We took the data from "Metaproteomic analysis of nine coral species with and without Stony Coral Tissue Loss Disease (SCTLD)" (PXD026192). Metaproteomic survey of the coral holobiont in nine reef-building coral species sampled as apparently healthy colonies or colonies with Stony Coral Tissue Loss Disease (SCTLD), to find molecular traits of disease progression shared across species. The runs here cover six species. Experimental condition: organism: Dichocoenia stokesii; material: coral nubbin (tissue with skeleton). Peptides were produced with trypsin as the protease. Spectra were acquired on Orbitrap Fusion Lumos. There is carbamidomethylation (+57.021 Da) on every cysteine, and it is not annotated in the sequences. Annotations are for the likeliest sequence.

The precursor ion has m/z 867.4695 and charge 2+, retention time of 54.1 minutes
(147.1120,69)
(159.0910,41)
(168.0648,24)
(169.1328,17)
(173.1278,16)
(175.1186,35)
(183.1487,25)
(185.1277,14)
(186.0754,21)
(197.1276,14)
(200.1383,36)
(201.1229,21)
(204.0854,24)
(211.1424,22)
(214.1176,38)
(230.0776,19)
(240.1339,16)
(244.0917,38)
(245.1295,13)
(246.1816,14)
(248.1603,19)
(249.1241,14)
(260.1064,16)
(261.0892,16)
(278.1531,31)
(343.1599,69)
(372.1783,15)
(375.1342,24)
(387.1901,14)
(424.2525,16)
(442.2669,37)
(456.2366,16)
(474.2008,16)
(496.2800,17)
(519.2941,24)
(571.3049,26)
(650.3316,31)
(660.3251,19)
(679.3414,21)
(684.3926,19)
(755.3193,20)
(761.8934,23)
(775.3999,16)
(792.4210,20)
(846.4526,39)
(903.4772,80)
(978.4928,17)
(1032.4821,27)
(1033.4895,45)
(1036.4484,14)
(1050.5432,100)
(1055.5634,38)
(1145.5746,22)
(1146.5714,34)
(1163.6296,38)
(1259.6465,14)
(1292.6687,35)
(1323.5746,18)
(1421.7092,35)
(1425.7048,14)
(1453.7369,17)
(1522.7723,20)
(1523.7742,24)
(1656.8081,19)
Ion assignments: y1 147.1120; y2 278.1531; y4 519.2941; y5 650.3316; y7 846.4526; y8 903.4772; y9 1050.5432; y10 1163.6296; y11 1292.6687; y12 1421.7092; y13(2+) 775.3999; b2 185.1277; b4 442.2669; b5 571.3049; b6 684.3926; b4-H2O 424.2525
Proposed peptides:
1) IAKEEIFGPVMQIMK [very high, 99%]
Modified residues: none; Monoisotopic mass: 1732.9256 Da; Precursor mass error: -0.7 ppm; Matched intensity: 36%; Backbone bonds with an ion: 11 of 14; Observed mass: 1732.924 Da; Residues whose order the peaks leave open: I1-A2, P9-V10, Q12-I13